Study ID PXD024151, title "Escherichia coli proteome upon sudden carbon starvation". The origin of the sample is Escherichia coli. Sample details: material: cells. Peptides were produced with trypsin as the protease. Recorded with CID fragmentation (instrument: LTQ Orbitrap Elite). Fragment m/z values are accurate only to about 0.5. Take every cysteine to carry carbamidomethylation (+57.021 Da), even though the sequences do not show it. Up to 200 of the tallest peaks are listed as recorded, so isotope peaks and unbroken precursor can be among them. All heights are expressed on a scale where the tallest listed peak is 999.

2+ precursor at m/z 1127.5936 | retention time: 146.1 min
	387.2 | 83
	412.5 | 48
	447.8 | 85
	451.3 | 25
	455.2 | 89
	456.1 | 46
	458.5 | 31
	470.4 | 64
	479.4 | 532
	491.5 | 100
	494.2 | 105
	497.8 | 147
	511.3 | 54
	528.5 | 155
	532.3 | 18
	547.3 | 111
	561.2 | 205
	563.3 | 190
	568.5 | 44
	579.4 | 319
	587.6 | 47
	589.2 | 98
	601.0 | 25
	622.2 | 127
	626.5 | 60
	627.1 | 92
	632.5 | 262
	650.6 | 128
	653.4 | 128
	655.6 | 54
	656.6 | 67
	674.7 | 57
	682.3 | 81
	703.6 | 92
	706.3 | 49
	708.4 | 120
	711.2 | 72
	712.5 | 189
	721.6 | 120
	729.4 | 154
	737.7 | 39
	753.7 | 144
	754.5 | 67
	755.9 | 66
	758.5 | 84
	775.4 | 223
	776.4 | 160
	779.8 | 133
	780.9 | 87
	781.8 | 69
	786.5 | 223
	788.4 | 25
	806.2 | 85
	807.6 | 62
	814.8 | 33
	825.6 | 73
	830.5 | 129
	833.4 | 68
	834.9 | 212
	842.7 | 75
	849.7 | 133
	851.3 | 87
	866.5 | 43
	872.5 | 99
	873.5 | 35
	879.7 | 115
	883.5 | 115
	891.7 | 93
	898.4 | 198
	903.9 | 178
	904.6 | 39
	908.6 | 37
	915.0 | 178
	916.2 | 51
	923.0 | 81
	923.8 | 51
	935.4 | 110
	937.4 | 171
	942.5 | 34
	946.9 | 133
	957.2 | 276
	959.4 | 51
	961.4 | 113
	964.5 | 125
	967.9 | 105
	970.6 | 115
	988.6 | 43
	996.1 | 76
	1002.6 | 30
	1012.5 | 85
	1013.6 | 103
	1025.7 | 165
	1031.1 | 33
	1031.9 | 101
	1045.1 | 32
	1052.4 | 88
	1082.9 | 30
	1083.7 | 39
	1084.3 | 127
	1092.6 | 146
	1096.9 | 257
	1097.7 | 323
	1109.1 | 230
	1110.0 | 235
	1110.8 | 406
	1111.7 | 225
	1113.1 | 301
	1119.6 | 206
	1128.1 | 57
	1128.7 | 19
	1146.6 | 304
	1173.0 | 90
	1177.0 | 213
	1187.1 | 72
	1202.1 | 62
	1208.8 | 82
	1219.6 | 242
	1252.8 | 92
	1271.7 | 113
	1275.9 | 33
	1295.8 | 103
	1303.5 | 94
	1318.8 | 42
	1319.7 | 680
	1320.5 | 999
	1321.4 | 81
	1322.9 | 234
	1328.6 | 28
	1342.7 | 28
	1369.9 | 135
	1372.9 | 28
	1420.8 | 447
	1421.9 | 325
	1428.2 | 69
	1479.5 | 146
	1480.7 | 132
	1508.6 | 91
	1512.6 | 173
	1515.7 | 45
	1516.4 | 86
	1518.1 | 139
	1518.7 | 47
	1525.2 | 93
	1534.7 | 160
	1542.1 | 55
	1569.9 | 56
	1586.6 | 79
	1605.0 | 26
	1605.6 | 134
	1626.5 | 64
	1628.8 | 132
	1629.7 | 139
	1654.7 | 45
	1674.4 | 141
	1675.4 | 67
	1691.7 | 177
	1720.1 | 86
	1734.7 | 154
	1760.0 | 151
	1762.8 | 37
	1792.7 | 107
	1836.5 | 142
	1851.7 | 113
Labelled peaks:
y_7	775.4
y_11	1319.7
y_12 +T	1420.8
y_14 +AI	1605.0
b_6	579.4
b_7 +A	650.6
b_8 +A	721.6
y_8-18	904.6
b_7-18	632.5
y_12 13C	1421.9
ID: (-17.03)-QPIGVTAAITPWNFPAAM(+15.99)ITR [90%]
PTMs: cyclisation to pyroglutamate on the N-terminus and oxidation on M18; Error: +4.9 ppm; Bond coverage: 6 of 20; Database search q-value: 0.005; From protein: Succinate-semialdehyde dehydrogenase [NADP(+)] GabD (gabD, P25526); Location: 145-165; Species: Escherichia coli; Observed mass: 2253.173 Da; Order not fixed by the main ion series: Q1-T6, P11-F14, P15-R21